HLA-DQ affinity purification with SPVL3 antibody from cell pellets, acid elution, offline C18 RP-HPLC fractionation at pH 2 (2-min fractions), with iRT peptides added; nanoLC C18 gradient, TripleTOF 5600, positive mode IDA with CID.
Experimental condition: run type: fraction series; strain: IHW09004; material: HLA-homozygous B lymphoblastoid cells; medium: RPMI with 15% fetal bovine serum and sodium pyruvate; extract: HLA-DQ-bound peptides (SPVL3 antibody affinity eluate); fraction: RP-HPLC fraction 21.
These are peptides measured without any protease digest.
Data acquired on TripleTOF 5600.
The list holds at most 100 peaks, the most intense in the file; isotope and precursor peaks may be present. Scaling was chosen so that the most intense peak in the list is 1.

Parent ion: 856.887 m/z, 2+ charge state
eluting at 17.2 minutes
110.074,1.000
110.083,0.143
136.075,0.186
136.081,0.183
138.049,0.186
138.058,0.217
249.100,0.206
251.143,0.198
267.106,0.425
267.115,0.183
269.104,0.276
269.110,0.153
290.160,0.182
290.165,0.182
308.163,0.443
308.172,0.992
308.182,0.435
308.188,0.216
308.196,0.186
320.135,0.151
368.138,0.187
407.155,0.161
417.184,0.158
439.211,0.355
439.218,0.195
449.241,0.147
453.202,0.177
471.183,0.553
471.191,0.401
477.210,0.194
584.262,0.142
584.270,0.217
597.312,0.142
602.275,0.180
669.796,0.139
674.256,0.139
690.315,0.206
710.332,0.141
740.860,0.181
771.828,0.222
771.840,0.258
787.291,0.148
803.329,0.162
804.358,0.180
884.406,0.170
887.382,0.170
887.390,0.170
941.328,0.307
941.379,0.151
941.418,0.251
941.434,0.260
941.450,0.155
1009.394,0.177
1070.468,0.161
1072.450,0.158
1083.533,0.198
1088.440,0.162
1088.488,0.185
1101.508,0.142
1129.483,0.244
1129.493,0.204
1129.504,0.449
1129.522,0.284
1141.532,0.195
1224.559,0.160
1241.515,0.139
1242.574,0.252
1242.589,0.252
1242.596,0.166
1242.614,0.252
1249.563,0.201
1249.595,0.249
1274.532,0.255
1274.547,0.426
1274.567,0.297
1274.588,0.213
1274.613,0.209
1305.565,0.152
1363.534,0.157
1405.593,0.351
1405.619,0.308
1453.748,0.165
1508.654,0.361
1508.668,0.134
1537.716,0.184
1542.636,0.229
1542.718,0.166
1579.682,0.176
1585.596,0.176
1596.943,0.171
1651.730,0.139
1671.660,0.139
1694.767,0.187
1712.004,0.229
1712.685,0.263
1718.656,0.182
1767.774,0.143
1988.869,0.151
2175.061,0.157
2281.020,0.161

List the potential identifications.
VAHMWFDNQIHEAD
Confidence in the match: secure, 99%

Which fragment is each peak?
- 110.074: Imm-H
- 308.172: b3
- 471.183: y4
- 1274.547: y10
- 439.211: b4
- 1405.593: y11
- 1242.574: b10
- 1542.636: y12
- 771.828: y12++
- 584.270: y5
- 690.315: b11++
- 1129.493: b9
- 290.160: b3-H2O
- 1579.682: b13
- 887.390: b7
- 1070.468: y9-H2O
- 1224.559: b10-H2O
- 941.379: y8
- 1508.668: b12